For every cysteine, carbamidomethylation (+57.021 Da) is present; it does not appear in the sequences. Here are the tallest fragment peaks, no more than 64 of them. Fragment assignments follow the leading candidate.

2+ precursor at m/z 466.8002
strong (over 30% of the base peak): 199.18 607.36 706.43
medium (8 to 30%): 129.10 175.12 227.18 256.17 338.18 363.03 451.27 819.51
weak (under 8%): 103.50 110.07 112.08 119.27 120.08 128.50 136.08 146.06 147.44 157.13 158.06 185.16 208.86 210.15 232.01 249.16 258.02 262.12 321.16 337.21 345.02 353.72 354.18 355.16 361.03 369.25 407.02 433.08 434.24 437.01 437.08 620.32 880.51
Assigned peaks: y5 = 706.43; y4 = 607.36; a2 = 199.18; y6 = 819.51; b2 = 227.18; y3 = 451.27; y1 = 175.12; int. VK[+27.9949] = 256.17; y2 = 338.18; immonium Y = 136.08; y5^2 = 353.72; int. LVK[+27.9949] = 369.25; y2-17 = 321.16; y3-17 = 434.24
Proposed sequence: LLVK[+27.9949]LYR
Estimated confidence: 0.45
Lower-ranked matches: LIVK[+27.9949]IYR [0.45]
The sequence fits with Ile and with Leu.
Neutral mass: 931.586 Da

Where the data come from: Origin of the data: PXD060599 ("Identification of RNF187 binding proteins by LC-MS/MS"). Sample: Homo sapiens. The study asks which proteins bind the E3 ubiquitin ligase RNF187 in human spermatogonial stem cells. A human spermatogonial stem cell line was transfected with either a GFP control plasmid or a Flag-RNF187 plasmid. Anti-Flag immunoprecipitates were analysed by in-gel digestion and label-free LC-MS/MS. Recorded for this sample: strain: human spermatogonial stem cell line; material: cell lysate immunoprecipitate; treatment: GFP control (anti-Flag IP); genotype: GFP control plasmid; medium: DMEM/F-12 with 10% FBS; extract: anti-Flag immunoprecipitation, in-gel tryptic digest. Digest: trypsin. Which instrument? Orbitrap Fusion Lumos. Fragment peaks have been charge-reduced to 1+ wherever their charge could be determined.